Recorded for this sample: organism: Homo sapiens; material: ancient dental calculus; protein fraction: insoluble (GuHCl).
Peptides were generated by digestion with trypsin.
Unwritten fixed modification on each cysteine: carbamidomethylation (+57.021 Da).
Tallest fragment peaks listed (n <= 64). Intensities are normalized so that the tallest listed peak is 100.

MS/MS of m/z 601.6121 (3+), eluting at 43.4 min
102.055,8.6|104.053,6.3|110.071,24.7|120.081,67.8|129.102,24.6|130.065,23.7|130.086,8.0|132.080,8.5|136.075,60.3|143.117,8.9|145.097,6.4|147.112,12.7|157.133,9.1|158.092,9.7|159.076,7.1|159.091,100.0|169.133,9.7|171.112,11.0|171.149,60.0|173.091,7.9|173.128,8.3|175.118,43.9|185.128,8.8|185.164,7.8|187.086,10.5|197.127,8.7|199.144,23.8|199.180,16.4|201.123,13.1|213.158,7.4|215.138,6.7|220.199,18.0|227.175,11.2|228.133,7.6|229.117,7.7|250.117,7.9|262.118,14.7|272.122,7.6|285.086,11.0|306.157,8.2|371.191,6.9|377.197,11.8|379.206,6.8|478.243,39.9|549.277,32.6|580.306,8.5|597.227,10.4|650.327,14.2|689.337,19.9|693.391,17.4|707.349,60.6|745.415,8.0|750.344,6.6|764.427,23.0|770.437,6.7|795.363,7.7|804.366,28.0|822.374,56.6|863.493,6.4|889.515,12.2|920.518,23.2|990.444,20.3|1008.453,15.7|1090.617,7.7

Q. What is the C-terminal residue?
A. R, that is, arginine.

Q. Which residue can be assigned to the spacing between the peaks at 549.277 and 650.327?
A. Spacing 101.050 -> threonine (T), residue mass 101.048.

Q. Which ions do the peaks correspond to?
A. 104.053: immonium M; 120.081: immonium F; 136.075: immonium Y; 145.097: internal-TA-CO; 158.092: y1-NH3; 159.076: internal-GT; 159.091: immonium W; 171.149: a2; 173.091: internal-TA; 175.118: y1; 199.144: b2; 262.118: internal-FN; 272.122: internal-VGD; 306.157: y2; 371.191: b4; 377.197: y3; 478.243: y4; 549.277: y5; 650.327: y6; 689.337: y7-H2O; 707.349: y7; 795.363: b7; 804.366: y8-H2O; 822.374: y8; 990.444: y9-H2O; 1008.453: y9

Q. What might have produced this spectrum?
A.
- VVGDFNYWDGTATAMR, 99%